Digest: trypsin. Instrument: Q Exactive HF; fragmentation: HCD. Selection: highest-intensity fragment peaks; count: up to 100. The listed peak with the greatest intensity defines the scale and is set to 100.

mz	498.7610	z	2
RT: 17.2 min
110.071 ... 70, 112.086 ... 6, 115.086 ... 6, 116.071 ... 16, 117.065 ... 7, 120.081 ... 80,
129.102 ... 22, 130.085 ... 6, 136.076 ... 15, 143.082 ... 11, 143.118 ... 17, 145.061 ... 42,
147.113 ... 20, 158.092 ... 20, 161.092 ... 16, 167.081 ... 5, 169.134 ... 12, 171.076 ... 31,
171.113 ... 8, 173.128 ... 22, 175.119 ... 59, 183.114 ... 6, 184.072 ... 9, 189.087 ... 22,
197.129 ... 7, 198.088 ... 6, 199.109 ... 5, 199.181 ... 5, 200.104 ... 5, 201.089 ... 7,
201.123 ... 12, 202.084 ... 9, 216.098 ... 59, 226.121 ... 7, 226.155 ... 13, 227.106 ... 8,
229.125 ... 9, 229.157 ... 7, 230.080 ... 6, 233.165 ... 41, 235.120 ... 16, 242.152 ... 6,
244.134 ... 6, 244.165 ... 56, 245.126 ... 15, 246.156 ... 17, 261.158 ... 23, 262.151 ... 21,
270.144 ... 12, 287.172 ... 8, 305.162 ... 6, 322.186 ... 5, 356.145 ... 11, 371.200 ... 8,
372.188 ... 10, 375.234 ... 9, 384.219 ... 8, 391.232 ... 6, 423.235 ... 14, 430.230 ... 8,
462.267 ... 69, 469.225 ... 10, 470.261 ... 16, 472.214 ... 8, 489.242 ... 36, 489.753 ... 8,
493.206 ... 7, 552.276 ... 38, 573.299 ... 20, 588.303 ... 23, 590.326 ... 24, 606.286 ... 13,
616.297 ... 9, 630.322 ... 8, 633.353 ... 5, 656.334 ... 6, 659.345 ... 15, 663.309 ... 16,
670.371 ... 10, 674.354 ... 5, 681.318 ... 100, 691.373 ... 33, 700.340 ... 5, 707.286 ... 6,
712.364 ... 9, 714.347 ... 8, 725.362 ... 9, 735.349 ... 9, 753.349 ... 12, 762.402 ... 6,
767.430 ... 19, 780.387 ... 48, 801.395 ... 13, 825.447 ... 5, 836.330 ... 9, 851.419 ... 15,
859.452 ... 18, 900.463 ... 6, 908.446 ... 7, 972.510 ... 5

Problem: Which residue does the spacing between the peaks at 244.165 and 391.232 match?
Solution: Subtraction gives 147.067, which matches the residue mass of phenylalanine (F) (147.068).

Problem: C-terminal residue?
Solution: Lysine (K).

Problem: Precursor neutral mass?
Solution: 995.507 Da, i.e. (m/z − 1.00728) × 2.

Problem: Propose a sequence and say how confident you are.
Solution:
* HPEEIFPK, 99%

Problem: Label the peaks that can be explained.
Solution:
* 110.07 = Imm-H
* 120.08 = Imm-F
* 129.10 = y1-18
* 130.09 = y1-17
* 147.11 = y1
* 226.16 = y2-18
* 235.12 = b2
* 244.17 = y2
* 356.15 = int. PEE
* 391.23 = y3
* 430.23 = y7(2+)
* 469.23 = int. PEEI
* 489.75 = parent-18(2+)
* 493.21 = b4
* 606.29 = b5
* 616.30 = int. PEEIF
* 633.35 = y5
* 725.36 = a6
* 735.35 = b6-18
* 753.35 = b6
* 762.40 = y6
* 859.45 = y7

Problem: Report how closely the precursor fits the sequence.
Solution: Calculation gives m/z 498.7611, hence an error of -0.2 ppm.

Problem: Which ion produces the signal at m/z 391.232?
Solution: The peak at m/z 391.232 belongs to y3, i.e. the last 3 residues (FPK), charge 1+.

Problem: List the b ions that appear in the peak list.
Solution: b2, b4, b5 and b6.